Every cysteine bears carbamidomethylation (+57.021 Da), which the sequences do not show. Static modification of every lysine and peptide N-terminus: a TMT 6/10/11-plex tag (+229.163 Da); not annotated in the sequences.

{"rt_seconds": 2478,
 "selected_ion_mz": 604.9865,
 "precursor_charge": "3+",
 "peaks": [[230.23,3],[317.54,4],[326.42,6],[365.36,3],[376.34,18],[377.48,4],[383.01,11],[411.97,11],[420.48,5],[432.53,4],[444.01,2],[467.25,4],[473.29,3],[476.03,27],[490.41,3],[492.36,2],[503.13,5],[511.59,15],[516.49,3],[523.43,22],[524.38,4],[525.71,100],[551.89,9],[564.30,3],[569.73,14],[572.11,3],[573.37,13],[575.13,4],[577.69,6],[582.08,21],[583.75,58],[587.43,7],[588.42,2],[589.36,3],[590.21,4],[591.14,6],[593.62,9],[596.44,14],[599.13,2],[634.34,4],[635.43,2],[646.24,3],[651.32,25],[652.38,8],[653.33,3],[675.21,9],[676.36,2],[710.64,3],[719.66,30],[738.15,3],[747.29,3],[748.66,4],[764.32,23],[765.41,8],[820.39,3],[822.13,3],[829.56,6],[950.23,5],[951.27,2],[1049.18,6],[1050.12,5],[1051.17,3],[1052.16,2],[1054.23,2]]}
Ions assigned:
376.34 → y1 +K
523.43 → y2 +M(+15.99)
651.32 → y3 +Q
764.32 → y4 +L
383.01 → y4++
569.73 → y7++ +M(+15.99)QV
675.21 → b4
411.97 → b5++ +M(+15.99)
950.23 → b6 +Q
476.03 → b6++
525.71 → b7++ +V
582.08 → b8++ +L
719.66 → b10++ +QM(+15.99)
377.48 → y1 M+1
524.38 → y2 M+1
652.38 → y3 M+1
676.36 → b4 M+1
765.41 → y4 M+1
951.27 → b6 M+1
Leading candidate: EMGQM(+15.99)QVLQM(+15.99)K (highly likely, 95%)
PTMs: oxidation on M5 and oxidation on M10
Calculated monoisotopic mass: 1811.9349 Da
Precursor mass error: +1.5 ppm
Backbone bonds with an ion: 7 of 10
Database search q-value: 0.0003

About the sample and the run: The sample is from Homo sapiens. Experimental condition: run type: fraction series; material: hiPSC-derived pancreatic endocrine cells and adult pancreatic islets (mixed in TMT pool); extract: basic pH reversed-phase peptide fraction. The proteins had been digested by trypsin. Which instrument and fragmentation? Orbitrap Fusion and CID. Fragment m/z values are accurate only to about 0.5.